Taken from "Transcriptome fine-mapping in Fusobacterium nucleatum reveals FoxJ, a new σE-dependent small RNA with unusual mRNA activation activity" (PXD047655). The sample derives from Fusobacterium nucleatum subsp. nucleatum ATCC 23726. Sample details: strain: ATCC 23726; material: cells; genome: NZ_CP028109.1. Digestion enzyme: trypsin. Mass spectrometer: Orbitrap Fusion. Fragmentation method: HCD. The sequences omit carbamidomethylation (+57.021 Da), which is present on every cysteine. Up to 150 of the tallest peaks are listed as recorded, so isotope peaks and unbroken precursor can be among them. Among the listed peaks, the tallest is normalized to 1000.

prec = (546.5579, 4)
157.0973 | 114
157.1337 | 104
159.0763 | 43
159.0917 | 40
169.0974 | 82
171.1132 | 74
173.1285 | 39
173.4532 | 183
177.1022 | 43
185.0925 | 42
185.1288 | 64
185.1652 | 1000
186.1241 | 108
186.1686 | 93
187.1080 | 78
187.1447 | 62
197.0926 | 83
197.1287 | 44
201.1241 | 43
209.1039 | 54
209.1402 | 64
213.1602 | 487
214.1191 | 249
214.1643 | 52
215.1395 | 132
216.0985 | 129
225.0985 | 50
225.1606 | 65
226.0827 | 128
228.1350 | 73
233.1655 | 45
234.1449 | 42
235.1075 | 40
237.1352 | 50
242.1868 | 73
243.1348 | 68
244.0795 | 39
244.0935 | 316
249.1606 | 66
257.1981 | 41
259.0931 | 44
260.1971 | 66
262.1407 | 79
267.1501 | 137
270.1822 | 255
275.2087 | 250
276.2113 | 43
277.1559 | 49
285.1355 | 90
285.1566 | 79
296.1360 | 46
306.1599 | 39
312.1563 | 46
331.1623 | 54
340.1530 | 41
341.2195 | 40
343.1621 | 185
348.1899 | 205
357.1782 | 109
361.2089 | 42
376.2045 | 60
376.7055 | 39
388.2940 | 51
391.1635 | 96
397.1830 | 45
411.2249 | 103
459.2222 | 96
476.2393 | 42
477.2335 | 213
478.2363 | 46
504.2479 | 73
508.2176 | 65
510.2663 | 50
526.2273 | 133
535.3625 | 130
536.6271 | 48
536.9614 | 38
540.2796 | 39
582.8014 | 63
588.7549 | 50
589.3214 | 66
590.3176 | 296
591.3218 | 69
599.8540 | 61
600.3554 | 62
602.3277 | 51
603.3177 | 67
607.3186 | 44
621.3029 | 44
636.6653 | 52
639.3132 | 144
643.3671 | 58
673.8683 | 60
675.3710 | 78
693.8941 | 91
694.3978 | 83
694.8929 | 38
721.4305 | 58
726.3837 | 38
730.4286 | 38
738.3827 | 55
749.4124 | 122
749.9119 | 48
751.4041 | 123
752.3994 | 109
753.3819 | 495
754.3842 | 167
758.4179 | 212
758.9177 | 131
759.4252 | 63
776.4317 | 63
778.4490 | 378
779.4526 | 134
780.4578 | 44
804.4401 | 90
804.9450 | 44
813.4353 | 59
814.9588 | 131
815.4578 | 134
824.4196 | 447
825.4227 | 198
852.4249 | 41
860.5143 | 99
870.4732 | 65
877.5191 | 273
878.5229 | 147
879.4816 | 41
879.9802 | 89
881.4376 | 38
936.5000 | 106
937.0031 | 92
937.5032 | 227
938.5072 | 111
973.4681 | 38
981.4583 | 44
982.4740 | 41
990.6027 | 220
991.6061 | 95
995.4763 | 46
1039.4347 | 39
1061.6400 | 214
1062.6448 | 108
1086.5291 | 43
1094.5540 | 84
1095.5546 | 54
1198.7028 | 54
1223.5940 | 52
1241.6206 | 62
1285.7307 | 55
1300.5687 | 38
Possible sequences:
* VLVNEIETSHAIVGGEFIKK (99%)
PTMs: none | Calculated mass: 2182.1998 Da | Precursor error: +1.2 ppm | Explained intensity: 44% | Bond coverage: 16 of 19 | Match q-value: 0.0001 | Protein match: Ribonuclease Y (rny, Q8RHT2) | Protein positions: 361-380 | Organism: Fusobacterium nucleatum | Measured neutral mass: 2182.202 Da | Order not fixed by the main ion series: V1-L2, G15-E16
Marked peaks: 185.1652 -> a2 | 186.1686 -> a2 isotope | 213.1602 -> b2 | 214.1191 -> internal VGG | 214.1643 -> b2 isotope | 226.0827 -> internal GGE-H2O | 244.0935 -> internal GGE | 257.1981 -> y2-H2O | 275.2087 -> y2 | 276.2113 -> y2 isotope | 296.1360 -> internal SHA | 343.1621 -> internal VNE | 357.1782 -> internal NEI | 388.2940 -> y3 | 391.1635 -> internal GGEF | 397.1830 -> internal TSHA | 535.3625 -> y4 | 599.8540 -> y11²⁺ | 600.3554 -> y11²⁺ isotope | 643.3671 -> y12²⁺ | 693.8941 -> y13²⁺ | 694.3978 -> y13²⁺ isotope | 721.4305 -> y6 | 749.4124 -> y14-H2O²⁺ | 749.9119 -> y14-H2O²⁺ isotope | 751.4041 -> b15-H2O²⁺ | 758.4179 -> y14²⁺ | 758.9177 -> y14²⁺ isotope | 759.4252 -> y14²⁺ 2nd isotope | 778.4490 -> y7 | 779.4526 -> y7 isotope | 780.4578 -> y7 2nd isotope | 814.9588 -> y15²⁺ | 815.4578 -> y15²⁺ isotope | 870.4732 -> y16-H2O²⁺ | 877.5191 -> y8 | 878.5229 -> y8 isotope | 879.4816 -> y16²⁺ | 936.5000 -> y17²⁺ | 937.0031 -> y17²⁺ isotope | 990.6027 -> y9 | 991.6061 -> y9 isotope | 1061.6400 -> y10 | 1062.6448 -> y10 isotope | 1198.7028 -> y11 | 1285.7307 -> y12
Probable co-eluting peptide: GVLAYLENSK [z=2] - 157.0973 -> b2 | 234.1449 -> y2 | 270.1822 -> b3 | 341.2195 -> b4 | 348.1899 -> y3 | 477.2335 -> y4 | 590.3176 -> y5 | 753.3819 -> y6 | 824.4196 -> y7 | 937.5032 -> y8